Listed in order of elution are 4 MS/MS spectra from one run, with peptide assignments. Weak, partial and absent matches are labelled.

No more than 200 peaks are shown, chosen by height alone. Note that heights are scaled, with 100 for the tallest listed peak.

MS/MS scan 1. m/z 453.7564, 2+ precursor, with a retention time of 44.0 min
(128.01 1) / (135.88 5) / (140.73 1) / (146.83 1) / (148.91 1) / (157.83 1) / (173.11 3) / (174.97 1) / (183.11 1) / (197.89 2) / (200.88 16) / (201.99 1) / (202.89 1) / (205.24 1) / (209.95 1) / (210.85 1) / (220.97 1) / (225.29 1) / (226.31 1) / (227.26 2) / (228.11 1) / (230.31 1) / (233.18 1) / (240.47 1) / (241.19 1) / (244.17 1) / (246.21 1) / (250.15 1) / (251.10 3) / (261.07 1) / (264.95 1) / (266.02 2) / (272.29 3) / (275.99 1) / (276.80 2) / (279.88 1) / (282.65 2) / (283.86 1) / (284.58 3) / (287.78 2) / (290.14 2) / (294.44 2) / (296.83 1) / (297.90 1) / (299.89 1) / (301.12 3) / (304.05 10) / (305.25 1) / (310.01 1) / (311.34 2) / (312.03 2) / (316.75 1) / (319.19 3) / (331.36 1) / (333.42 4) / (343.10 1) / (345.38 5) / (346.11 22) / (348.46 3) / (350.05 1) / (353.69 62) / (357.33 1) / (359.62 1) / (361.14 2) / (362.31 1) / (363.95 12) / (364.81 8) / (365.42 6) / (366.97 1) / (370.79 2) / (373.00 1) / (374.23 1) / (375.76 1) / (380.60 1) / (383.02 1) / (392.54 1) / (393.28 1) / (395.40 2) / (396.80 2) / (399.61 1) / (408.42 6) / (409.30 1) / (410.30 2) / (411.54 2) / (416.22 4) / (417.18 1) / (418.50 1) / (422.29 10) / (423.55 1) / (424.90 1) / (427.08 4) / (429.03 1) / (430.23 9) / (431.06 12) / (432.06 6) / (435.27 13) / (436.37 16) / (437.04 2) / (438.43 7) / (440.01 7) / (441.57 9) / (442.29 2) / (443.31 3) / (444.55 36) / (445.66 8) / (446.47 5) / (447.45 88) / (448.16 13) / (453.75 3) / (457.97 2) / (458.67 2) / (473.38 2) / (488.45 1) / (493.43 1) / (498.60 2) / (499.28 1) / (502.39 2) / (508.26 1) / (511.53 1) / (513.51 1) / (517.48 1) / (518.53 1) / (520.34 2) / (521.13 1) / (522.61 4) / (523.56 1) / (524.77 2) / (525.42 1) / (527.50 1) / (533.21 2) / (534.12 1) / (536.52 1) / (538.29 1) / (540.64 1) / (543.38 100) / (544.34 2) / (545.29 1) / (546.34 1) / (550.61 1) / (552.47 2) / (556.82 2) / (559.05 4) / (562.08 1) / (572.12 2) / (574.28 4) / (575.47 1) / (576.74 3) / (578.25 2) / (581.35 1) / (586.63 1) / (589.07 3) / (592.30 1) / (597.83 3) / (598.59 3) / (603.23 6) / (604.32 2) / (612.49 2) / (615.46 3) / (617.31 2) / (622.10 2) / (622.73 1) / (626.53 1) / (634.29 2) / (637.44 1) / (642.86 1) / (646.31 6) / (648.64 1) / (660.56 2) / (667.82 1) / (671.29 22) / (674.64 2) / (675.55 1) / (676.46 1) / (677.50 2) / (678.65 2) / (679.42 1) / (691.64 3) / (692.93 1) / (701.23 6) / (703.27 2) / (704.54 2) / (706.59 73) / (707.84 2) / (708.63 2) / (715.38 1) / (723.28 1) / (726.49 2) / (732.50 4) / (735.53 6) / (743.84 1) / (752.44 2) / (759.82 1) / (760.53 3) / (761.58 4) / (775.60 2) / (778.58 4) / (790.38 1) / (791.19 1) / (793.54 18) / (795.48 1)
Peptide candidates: {"ISYPISAR": 0.80, "other": 0.20}
Marked peaks: y(5) at 543.38, y(6) at 706.59, y(6)^2 at 353.69, precursor-H2O^2 at 444.55, b(3)-H2O at 346.11, y(7) at 793.54, b(2) at 200.88, b(3) at 363.95, b(7) at 732.50, b(5) at 574.28, b(4)-H2O at 443.31, a(2) at 173.11, y(5)+i at 544.34, b(5)+i at 575.47

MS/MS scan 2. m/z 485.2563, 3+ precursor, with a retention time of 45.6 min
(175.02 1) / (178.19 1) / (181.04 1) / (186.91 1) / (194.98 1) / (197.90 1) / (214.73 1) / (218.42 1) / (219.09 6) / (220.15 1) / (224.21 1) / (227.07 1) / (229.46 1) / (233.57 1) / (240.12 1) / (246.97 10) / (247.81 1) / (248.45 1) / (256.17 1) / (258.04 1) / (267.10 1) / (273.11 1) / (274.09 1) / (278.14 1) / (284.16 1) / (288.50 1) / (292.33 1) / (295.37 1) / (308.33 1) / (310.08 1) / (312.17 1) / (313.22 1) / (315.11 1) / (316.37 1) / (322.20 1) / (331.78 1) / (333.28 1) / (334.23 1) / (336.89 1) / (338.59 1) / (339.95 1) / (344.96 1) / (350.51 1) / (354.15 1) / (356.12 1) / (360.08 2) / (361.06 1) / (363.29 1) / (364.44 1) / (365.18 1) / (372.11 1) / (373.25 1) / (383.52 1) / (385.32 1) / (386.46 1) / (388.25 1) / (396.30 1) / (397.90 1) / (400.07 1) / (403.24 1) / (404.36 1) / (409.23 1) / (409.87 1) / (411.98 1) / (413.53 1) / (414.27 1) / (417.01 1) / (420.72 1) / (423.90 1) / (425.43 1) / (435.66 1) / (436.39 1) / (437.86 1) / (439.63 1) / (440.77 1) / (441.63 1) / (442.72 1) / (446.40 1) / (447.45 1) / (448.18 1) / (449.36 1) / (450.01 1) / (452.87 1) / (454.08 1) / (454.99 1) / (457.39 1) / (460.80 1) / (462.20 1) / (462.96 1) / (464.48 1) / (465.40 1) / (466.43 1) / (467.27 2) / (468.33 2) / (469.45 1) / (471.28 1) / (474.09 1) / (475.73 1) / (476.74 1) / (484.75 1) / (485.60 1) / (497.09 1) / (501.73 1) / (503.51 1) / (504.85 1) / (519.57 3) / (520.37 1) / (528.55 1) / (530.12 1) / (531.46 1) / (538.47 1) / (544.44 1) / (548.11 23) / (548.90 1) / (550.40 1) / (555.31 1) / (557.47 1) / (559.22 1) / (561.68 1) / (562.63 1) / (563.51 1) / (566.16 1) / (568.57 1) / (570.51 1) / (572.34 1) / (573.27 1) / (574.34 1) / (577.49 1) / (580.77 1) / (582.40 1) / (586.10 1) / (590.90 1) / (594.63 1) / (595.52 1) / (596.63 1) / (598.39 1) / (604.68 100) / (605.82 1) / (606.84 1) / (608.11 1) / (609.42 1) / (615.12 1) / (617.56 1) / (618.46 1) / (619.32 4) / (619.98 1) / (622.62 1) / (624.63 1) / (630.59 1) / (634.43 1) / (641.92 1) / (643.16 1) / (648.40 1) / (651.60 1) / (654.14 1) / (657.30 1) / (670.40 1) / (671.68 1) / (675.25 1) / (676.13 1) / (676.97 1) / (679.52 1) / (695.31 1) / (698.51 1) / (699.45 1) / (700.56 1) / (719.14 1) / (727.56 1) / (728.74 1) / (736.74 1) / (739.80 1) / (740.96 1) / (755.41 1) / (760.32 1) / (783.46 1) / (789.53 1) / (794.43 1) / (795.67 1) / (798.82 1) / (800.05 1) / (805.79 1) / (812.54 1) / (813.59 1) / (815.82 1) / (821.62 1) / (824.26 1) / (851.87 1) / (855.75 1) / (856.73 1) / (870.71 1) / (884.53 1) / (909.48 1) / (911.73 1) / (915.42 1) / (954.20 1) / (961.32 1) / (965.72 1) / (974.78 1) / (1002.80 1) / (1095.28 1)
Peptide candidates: {"FVFPGGGTSFPGGVK": 0.85, "other": 0.15}
PTMs: none
Bond coverage: 2 of 14
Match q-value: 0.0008
Marked peaks: b(13)^2 or y(13)^2 at 604.68, b(5) at 548.11, b(2) at 246.97, a(2) at 219.09

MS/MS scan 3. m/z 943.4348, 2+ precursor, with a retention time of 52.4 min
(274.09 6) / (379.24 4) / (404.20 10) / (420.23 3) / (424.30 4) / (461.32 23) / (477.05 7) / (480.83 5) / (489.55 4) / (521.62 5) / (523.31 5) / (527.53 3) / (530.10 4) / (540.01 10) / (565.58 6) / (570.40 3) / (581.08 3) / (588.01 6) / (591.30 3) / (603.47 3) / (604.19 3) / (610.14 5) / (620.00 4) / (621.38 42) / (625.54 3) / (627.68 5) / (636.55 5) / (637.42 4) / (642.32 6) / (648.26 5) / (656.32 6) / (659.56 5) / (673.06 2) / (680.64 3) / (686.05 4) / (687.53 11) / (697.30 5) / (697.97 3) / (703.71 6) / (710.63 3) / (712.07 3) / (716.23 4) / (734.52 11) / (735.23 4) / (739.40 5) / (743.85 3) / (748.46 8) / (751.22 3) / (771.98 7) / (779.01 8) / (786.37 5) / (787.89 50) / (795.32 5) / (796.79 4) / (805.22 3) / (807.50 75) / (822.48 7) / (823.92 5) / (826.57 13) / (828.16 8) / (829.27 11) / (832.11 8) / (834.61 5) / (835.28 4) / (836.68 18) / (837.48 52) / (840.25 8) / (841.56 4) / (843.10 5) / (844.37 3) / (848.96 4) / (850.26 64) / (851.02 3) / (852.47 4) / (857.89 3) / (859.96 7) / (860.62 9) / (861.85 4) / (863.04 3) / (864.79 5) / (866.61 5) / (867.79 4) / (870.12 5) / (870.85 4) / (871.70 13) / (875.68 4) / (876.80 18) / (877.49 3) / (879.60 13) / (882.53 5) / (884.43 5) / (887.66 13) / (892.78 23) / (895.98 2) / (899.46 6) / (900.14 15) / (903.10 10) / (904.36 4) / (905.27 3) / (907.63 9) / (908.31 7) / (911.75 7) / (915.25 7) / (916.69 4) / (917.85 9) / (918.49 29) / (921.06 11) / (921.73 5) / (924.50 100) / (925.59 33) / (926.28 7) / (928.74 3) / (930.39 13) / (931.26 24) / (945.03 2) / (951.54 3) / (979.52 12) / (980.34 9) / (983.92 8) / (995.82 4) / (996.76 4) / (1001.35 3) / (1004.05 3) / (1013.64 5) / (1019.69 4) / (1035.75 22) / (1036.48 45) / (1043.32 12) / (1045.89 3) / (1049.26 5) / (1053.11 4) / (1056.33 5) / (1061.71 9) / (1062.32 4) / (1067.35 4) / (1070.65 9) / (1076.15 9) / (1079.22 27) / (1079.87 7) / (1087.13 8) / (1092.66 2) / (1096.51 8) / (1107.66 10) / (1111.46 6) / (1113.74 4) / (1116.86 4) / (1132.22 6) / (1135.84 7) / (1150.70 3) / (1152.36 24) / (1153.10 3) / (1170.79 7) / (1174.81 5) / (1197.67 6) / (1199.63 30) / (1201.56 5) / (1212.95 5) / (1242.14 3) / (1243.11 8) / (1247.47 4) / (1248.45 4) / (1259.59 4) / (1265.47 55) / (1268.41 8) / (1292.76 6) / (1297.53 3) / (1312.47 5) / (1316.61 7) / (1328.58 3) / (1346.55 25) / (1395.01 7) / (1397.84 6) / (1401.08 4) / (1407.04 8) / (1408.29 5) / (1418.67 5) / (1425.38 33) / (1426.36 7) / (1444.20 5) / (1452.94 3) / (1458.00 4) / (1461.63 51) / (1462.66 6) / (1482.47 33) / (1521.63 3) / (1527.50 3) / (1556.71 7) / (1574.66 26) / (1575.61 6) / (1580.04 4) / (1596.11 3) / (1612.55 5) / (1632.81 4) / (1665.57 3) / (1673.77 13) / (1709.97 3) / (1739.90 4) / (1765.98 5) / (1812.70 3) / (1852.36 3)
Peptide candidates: {"LVVLDM[Oxidation]YTQWC[Carbamidomethyl]GPC[Carbamidomethyl]K": 0.98}
PTMs: oxidation on M6, carbamidomethylation on C11 and carbamidomethylation on C14
Bond coverage: 12 of 14
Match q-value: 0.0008
Marked peaks: y(6) at 807.50, b(7) at 850.26, b(10) at 1265.47, y(13)^2 at 837.48, y(11) at 1461.63, y(12)^2 at 787.89, y(8) at 1036.48, y(5) at 621.38, b(12) at 1482.47, b(11) at 1425.38, y(9) at 1199.63, y(7)-NH3 at 918.49, y(12) at 1574.66, y(10) at 1346.55, y(4) at 461.32, y(13) at 1673.77, b(6) at 687.53, y(3) at 404.20, b(9)-H2O at 1061.71, b(11)+i at 1426.36, y(12)-H2O at 1556.71, y(12)+i at 1575.61, y(11)+i at 1462.66, b(14) at 1739.90, y(10)-H2O at 1328.58, b(8) at 951.54

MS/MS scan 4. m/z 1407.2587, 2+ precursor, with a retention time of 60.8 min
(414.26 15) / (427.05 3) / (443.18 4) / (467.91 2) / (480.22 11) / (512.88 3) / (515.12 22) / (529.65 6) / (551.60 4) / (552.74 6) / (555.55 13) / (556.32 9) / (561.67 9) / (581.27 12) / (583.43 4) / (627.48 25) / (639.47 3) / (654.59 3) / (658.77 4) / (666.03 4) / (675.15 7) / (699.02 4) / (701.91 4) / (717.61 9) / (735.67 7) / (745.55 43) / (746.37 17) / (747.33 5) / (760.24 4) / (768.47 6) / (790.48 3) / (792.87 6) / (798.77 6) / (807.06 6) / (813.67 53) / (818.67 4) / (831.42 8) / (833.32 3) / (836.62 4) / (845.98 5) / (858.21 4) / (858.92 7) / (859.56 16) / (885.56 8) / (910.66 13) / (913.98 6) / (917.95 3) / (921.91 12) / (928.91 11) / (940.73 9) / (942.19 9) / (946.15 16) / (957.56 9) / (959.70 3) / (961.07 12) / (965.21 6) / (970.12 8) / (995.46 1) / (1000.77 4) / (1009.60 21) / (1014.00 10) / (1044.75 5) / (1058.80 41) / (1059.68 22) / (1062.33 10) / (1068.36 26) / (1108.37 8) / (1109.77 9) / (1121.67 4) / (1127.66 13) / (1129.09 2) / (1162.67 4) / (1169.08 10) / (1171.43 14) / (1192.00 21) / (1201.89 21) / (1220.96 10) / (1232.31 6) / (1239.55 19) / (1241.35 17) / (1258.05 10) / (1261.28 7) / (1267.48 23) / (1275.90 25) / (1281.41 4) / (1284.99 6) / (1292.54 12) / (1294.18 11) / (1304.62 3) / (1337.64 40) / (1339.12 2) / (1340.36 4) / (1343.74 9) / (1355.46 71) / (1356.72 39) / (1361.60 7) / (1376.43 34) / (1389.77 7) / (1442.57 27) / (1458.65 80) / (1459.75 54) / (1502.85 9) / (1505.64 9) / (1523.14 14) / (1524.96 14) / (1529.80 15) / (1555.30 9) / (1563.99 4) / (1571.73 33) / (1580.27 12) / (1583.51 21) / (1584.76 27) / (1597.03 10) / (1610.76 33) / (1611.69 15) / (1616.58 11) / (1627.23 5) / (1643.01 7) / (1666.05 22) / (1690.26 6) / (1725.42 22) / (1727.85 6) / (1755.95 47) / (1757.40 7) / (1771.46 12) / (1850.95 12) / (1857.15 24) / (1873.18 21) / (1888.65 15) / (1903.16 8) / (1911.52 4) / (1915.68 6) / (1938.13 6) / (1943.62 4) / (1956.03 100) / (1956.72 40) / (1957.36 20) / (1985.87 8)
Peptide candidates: {"ILREDGEPVGYNDALITVLPSFPGIK": 0.99}
PTMs: none
Bond coverage: 16 of 25
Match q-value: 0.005
Marked peaks: b(18) at 1956.03, b(13) at 1458.65, b(13)+i at 1459.75, b(7) at 813.67, b(16) at 1755.95, y(7) at 745.55, y(10) at 1058.80, y(15) at 1584.76, b(5) at 627.48, b(17) at 1857.15, y(10)+i at 1059.68, b(9) at 1009.60, y(7)+i at 746.37, b(14) at 1529.80, y(4) at 414.26, b(8) at 910.66, y(24)^2 at 1294.18, y(5) at 561.67, b(12) at 1343.74, y(9)-NH3 at 940.73, y(9) at 957.56, b(15) at 1643.01, y(12) at 1284.99, b(18)-H2O at 1938.13

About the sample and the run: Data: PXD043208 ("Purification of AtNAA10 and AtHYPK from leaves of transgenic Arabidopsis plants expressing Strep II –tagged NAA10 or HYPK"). The sample analysed here came from Arabidopsis thaliana. Strep II-tagged NAA10 (in Col-0 background) and HYPK (in hypk-3 mutant background) were expressed in transgenic Arabidopsis, and the tagged proteins were affinity-purified from leaves of six-week-old short-day soil-grown plants to identify interaction partners of the N-terminal acetyltransferase A complex by mass spectrometry. Leaf proteins extracted in Tris buffer, Strep-Tactin XT affinity purification, biotin elution, SDS-PAGE whole-lane in-gel trypsin digestion; nanoLC C18 60 min gradient, Q Exactive HF data-dependent MS/MS, Proteome Discoverer Sequest HT. The sample: material: leaf; time: 6 weeks after germination; medium: soil, short-day; extract: Strep-Tactin XT affinity pull-down eluate. Proteolysis was carried out with trypsin. Setup: Q Exactive HF, CID. The fragment scans are low resolution (about ±0.5 m/z).